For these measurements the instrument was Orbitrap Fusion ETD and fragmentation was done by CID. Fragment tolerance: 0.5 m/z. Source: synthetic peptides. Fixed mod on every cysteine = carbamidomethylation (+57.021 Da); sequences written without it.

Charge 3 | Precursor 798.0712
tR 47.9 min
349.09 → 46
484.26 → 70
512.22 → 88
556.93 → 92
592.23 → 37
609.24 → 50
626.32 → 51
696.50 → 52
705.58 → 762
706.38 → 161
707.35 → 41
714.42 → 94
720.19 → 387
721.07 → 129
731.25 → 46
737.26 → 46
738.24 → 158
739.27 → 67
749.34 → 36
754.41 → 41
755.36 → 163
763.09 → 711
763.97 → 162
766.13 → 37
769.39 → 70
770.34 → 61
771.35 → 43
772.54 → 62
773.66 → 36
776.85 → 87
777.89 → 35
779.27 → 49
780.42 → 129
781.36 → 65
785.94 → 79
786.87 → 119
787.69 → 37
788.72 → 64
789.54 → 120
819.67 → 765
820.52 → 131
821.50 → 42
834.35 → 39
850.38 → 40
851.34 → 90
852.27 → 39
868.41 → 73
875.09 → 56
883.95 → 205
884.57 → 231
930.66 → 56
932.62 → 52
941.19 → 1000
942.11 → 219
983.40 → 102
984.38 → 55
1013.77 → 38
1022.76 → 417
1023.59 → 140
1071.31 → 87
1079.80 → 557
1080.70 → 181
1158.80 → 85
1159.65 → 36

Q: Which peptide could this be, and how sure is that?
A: SFNYNEIDPSLGHM[+15.9949]IVTLVAR (99%)

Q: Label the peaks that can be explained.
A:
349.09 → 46 b3
484.26 → 70 ?
512.22 → 88 b4
556.93 → 92 y10²⁺
592.23 → 37 ?
609.24 → 50 b5-NH3
626.32 → 51 b5
696.50 → 52 ?
705.58 → 762 y13²⁺
706.38 → 161 ?
707.35 → 41 ?
714.42 → 94 ?
720.19 → 387 y19³⁺
721.07 → 129 ?
731.25 → 46 ?
737.26 → 46 b6-H2O
738.24 → 158 b13²⁺ or b6-NH3
739.27 → 67 ?
749.34 → 36 ?
754.41 → 41 ?
755.36 → 163 b6
763.09 → 711 y14²⁺
763.97 → 162 ?
766.13 → 37 ?
769.39 → 70 ?
770.34 → 61 ?
771.35 → 43 ?
772.54 → 62 ?
773.66 → 36 ?
776.85 → 87 ?
777.89 → 35 ?
779.27 → 49 ?
780.42 → 129 ?
781.36 → 65 ?
785.94 → 79 ?
786.87 → 119 ?
787.69 → 37 ?
788.72 → 64 ?
789.54 → 120 ?
819.67 → 765 y15²⁺
820.52 → 131 ?
821.50 → 42 ?
834.35 → 39 ?
850.38 → 40 b7-H2O
851.34 → 90 b7-NH3
852.27 → 39 b7-NH3+i
868.41 → 73 b7
875.09 → 56 ?
883.95 → 205 y16²⁺
884.57 → 231 ?
930.66 → 56 ?
932.62 → 52 ?
941.19 → 1000 y17²⁺
942.11 → 219 ?
983.40 → 102 b8
984.38 → 55 b8+i
1013.77 → 38 ?
1022.76 → 417 y18²⁺
1023.59 → 140 ?
1071.31 → 87 ?
1079.80 → 557 y19²⁺
1080.70 → 181 ?
1158.80 → 85 ?
1159.65 → 36 ?

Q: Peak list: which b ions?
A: b3, b4, b5, b6, b7 and b8.